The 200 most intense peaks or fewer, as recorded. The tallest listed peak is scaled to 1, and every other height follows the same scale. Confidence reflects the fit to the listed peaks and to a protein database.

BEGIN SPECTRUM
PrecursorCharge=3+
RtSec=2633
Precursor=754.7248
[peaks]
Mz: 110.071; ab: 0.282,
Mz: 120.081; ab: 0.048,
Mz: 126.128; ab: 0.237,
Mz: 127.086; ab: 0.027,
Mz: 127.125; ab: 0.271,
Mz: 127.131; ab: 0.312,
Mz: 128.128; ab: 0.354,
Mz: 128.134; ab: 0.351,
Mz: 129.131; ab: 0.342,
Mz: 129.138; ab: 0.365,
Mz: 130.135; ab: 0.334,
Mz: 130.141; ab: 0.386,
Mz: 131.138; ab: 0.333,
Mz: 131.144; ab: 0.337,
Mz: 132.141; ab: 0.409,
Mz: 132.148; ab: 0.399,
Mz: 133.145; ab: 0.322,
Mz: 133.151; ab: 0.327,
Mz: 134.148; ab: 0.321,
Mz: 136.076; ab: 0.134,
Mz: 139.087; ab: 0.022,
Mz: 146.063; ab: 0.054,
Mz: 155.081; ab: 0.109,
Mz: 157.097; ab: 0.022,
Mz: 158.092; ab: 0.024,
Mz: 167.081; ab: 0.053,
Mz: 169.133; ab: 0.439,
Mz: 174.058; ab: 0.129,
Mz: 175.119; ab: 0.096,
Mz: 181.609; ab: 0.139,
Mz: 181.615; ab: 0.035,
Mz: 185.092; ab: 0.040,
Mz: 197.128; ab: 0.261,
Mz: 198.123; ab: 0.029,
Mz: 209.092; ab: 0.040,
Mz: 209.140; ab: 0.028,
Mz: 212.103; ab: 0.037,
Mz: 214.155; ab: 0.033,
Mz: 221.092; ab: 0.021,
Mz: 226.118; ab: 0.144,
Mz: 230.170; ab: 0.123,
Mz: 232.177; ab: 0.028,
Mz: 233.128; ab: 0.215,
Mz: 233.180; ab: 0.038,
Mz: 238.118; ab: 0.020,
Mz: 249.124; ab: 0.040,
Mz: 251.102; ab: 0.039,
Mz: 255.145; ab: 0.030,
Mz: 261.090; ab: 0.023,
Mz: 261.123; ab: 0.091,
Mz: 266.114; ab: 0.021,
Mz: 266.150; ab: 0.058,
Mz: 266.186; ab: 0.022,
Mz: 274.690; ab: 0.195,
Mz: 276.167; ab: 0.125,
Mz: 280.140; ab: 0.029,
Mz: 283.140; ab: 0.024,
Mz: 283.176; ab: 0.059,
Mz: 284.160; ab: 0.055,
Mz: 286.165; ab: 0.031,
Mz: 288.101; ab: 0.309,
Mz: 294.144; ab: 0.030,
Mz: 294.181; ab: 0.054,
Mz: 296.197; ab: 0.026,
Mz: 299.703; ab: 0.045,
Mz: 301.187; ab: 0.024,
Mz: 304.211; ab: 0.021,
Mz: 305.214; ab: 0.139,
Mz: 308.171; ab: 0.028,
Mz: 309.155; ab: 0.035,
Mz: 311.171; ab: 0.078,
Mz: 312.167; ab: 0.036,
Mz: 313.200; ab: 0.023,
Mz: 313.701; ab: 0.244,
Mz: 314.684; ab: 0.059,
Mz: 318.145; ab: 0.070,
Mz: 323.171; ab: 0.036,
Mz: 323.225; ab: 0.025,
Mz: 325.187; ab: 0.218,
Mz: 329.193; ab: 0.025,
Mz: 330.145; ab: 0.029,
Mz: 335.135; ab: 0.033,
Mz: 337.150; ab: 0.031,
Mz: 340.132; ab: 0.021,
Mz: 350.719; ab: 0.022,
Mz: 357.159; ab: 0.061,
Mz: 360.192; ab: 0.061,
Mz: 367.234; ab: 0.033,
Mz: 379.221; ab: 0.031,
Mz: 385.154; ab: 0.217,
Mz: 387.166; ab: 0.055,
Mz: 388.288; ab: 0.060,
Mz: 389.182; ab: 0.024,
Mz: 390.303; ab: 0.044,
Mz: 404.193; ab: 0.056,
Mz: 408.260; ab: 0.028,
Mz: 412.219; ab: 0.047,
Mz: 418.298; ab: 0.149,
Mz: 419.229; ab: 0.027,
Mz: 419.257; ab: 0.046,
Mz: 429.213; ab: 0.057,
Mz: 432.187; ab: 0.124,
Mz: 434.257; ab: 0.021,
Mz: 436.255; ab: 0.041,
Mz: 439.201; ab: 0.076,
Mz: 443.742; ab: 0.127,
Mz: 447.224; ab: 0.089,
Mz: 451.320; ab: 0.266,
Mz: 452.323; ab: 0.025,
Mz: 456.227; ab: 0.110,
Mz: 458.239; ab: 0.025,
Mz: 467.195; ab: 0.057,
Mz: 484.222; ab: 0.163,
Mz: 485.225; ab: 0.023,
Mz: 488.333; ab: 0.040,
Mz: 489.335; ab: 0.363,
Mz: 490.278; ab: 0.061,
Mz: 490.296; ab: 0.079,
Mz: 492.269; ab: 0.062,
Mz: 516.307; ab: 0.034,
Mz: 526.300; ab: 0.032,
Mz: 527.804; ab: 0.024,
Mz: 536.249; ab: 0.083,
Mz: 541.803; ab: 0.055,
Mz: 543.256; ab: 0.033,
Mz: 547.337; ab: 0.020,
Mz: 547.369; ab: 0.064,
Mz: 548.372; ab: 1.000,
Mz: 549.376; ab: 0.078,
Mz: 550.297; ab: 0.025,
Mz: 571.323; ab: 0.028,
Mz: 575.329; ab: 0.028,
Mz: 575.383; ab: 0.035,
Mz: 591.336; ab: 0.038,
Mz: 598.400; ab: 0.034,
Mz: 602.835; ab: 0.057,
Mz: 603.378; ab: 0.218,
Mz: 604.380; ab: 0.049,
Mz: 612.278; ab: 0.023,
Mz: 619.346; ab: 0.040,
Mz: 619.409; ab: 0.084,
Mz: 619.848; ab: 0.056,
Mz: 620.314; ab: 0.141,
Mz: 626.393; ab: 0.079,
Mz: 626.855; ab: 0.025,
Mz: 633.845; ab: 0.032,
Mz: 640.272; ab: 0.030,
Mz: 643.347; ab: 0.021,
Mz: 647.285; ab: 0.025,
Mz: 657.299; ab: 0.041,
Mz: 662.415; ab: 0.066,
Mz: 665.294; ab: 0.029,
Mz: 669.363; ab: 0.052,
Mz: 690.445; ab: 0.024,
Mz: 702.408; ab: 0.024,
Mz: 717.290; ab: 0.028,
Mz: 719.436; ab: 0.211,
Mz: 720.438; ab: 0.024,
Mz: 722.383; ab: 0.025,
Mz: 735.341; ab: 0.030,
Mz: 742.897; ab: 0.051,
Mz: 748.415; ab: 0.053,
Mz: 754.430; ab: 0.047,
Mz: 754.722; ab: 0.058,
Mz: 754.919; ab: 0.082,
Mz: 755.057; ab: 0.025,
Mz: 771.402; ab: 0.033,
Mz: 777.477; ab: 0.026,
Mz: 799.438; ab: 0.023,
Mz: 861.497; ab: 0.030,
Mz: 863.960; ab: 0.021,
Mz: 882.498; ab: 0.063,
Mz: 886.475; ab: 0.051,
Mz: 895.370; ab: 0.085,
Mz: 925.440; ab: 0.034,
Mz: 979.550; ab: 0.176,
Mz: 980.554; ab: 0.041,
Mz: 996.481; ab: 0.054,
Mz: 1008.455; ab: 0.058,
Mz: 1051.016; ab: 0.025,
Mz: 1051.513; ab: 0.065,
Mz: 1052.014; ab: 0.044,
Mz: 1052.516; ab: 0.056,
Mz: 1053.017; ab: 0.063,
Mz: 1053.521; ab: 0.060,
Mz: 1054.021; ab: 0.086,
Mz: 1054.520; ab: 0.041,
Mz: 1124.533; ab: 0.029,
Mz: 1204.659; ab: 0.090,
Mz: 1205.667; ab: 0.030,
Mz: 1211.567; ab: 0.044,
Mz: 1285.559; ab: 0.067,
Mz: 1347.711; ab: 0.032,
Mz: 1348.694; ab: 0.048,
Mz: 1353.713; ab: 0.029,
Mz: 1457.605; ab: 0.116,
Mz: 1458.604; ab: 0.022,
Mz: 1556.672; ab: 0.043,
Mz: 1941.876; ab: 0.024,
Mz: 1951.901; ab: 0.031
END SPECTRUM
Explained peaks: 451.32 y1, 548.37 y2, 274.69 y2++, 662.42 y3, 719.44 y4, 882.50 y5, 979.55 y6, 490.28 y6++, 1204.66 y9, 602.84 y9++, 174.06 b1, 288.10 b2, 385.15 b3, 484.22 b4, 647.29 b5, 702.41 y4-NH3, 799.44 y13-H2O++, 467.20 b4-NH3, 717.29 b6-NH3, 146.06 a1, 357.16 a3, 456.23 a4, 754.72 prec+++, 226.12 internal PGA, 266.15 internal SPV-H2O, 283.14 internal QPG, 284.16 internal SPV, 311.17 internal NPV, 318.15 internal PYG, 323.17 internal PGAP, 325.19 internal PVQ, 335.14 internal YGN, 360.19 internal PVY, 389.18 internal GAPY, 412.22 internal SPVQ, 432.19 internal PYGN, 447.22 internal PVYS, 543.26 internal PGAPYG, 550.30 internal PVQPGA, 643.35 internal PVYSPV, 136.08 imm Y, 305.21 tag ion, 126.13 tag reporter, 127.13 tag reporter, 127.13 tag reporter, 128.13 tag reporter, 128.13 tag reporter, 129.13 tag reporter, 129.14 tag reporter, 130.14 tag reporter, 130.14 tag reporter, 131.14 tag reporter, 131.14 tag reporter, 132.14 tag reporter, 132.15 tag reporter, 133.15 tag reporter, 133.15 tag reporter, 134.15 tag reporter, 452.32 y1 iso1, 485.23 b4 iso1, 549.38 y2 iso1, 720.44 y4 iso1, 755.06 prec+++ iso1, 980.55 y6 iso1, 1205.67 y9 iso1
Interpretation: (+42.01)-MNPVYSPVQPGAPYGNPK(+304.21)
Reliability: 0.99
Modified residues: acetylation on the N-terminus and a TMTpro tag on K18; Chemical formula: C97[13C]7H157N23[15N]2O29S; Calculated mass: 2261.1475 Da; Explained intensity: 57%; Cleavages seen: 12 of 17; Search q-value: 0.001; From protein: Protein FAM168A (FAM168A, Q92567); Protein positions: 1-18; Taxon: Homo sapiens; Residues whose order the peaks leave open: S6-Q9, P10-A12
Probable second peptide in the scan: (+304.21)-LAHMEPVVAAHVGDNYLC(+57.02)DYQGPR (4+), giving 175.12 y1, 329.19 y3, 489.34 b2, 620.31 y5, 626.39 b3, 735.34 y6, 886.48 b5, 895.37 y7, 1008.46 y8, 1285.56 y10, 1457.61 y12, 1556.67 y13

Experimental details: The biological material was derived from Homo sapiens. The study asks why Merkel cell carcinoma cells are sensitive to PRMT5 inhibition. Cells were treated with a PRMT5 inhibitor for 4, 8 or 12 days and profiled by multiplexed TMT proteomics, alongside CRISPR screening and transcriptome analysis of detained intron splicing. Sample conditions: material: Merkel cell carcinoma cells. Proteins were cut into peptides with trypsin. For these measurements the instrument was Orbitrap Eclipse and fragmentation was done by HCD.